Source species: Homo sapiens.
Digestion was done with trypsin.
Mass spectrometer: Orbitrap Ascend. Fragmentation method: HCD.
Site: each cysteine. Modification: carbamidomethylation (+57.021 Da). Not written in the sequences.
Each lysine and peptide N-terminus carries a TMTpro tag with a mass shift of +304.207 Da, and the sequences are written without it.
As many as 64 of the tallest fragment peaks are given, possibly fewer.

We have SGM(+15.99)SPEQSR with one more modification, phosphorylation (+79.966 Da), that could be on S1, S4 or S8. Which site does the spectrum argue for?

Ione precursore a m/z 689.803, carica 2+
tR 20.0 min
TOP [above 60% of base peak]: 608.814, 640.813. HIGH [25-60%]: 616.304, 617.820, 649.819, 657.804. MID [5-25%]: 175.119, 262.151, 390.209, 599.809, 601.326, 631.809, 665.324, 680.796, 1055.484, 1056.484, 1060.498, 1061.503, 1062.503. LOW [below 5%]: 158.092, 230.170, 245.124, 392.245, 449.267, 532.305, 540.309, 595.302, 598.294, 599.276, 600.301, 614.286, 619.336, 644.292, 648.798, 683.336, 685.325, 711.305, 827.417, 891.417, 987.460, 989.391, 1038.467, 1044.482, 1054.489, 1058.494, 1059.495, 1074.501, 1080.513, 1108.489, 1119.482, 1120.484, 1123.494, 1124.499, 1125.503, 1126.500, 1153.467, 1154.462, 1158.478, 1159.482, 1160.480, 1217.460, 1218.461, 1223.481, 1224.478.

Site = S4; peptide = SGM(+15.99)S(+79.97)PEQSR. The evidence from b1+ at 392.245 and b2+ at 449.267 fits S4 and not S1. A modification at S4 accounts for y2+ at 262.151, y3+ at 390.209 and y5+ at 616.304, whereas one at S8 does not.

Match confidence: very high, 99%
Marked peaks:
640.813 precursor-H3PO4++
657.804 precursor-CH4SO++
616.304 y5+
665.324 b4-H3PO4+
390.209 y3+
175.119 y1+
680.796 precursor-H2O++
262.151 y2+
392.245 b1+
449.267 b2+
598.294 y5-H2O+
685.325 y6-H3PO4+
891.417 b6-H3PO4+
599.276 y5-NH3+
245.124 y2-NH3+
158.092 y1-NH3+
532.305 b3-CH4SO+
989.391 b6+